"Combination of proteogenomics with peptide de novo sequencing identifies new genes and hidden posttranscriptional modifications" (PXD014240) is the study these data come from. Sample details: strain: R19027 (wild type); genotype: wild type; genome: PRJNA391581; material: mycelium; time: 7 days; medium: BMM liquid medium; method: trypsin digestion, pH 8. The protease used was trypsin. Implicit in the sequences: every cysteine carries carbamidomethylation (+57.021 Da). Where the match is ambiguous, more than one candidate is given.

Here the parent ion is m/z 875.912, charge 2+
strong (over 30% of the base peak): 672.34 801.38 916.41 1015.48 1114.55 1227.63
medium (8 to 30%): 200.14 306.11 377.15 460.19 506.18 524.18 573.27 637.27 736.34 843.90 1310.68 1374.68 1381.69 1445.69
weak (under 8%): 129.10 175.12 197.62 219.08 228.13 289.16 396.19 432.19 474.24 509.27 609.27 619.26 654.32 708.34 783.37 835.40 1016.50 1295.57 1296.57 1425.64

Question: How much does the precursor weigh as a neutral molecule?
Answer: 1749.809 Da, found by subtracting 1.00728 from the m/z and multiplying the difference by 2.

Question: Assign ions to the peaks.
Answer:
175.12 y1 +R
289.16 y2 +N
474.24 y4 +GQ
672.34 y6 +PT
801.38 y7 +E
916.41 y8 +D
1015.48 y9 +V
1114.55 y10 +V
1227.63 y11 +I
1374.68 y12 +M(+15.99)
1445.69 y13 +A
306.11 b3 +TGM(+15.99)
377.15 b4 +A
524.18 b5 +M(+15.99)
637.27 b6 +I
736.34 b7 +V
835.40 b8 +V
654.32 y6-H2O
783.37 y7-H2O
460.19 b5-CH4SO
506.18 b5-H2O
573.27 b6-CH4SO
619.26 b6-H2O
609.27 a6
708.34 a7
843.90 p-CH4SO^2
219.08 internal-M(+15.99)A

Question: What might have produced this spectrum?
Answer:
1. TGM(+15.99)AM(+15.99)IVVDEPTGQNR: 99%

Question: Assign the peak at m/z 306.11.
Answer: That peak, m/z 306.11, is b3: the first 3 residues (TGM), charge 1+.

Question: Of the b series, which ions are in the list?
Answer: b3, b4, b5, b6, b7 and b8.